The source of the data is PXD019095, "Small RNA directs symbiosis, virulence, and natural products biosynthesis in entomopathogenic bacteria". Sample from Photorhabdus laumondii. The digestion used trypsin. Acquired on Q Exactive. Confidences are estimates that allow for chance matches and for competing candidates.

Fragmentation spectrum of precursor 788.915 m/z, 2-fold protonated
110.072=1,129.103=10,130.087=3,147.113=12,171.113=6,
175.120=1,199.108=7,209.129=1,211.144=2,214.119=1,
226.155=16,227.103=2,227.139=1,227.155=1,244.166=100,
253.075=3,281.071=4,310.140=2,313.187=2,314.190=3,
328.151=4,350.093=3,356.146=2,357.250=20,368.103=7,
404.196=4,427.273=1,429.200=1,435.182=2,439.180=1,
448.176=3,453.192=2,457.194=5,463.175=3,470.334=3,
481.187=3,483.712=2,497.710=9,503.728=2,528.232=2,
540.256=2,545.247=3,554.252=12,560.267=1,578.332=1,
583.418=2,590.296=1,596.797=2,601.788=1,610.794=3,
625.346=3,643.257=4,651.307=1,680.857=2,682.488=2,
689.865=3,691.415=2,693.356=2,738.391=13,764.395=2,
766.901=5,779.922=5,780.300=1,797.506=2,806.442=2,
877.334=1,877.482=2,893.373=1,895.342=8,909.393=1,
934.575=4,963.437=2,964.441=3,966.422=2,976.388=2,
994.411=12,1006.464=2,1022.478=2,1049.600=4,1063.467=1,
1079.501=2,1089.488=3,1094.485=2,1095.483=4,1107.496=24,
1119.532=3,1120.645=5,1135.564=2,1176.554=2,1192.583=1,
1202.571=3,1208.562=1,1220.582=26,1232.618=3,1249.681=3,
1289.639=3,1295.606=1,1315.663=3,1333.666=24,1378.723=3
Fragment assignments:
147.113  y1
244.166  y2
357.250  y3
470.334  y4
583.418  y5
682.488  y6
934.575  y8
1049.600  y9
1120.645  y10
1249.681  y11
625.346  y11^2+
1378.723  y12
689.865  y12^2+
738.391  y13^2+
199.108  b2
328.151  b3
457.194  b4
528.232  b5
643.257  b6
895.342  b8
448.176  b8^2+
994.411  b9
497.710  b9^2+
1107.496  b10
554.252  b10^2+
1220.582  b11
610.794  b11^2+
1333.666  b12
129.103  y1-H2O
130.087  y1-NH3
226.155  y2-H2O
227.139  y2-NH3
680.857  y12-H2O^2+
310.140  b3-H2O
439.180  b4-H2O
877.334  b8-H2O
1089.488  b10-H2O
545.247  b10-H2O^2+
1202.571  b11-H2O
601.788  b11-H2O^2+
1315.663  b12-H2O
171.113  a2
429.200  a4
966.422  a9
1079.501  a10
1192.583  a11
211.144  int(LP)
227.103  int(PE)
356.146  int(PEE)
110.072  H immonium
227.155  y2-H2O iso1
Proposed peptide: TPEEADHDVLILPK (prob. 99%)
Modified residues: none | Formula: C70H113N17O24 | Theoretical neutral mass: 1575.8144 Da | Intensity explained: 78% | Backbone bonds with an ion: 12 of 13 | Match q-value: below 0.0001 | From protein: Tyrosine--tRNA ligase 2 (tyrS2, Q7N9W0) | Observed mass: 1575.815 Da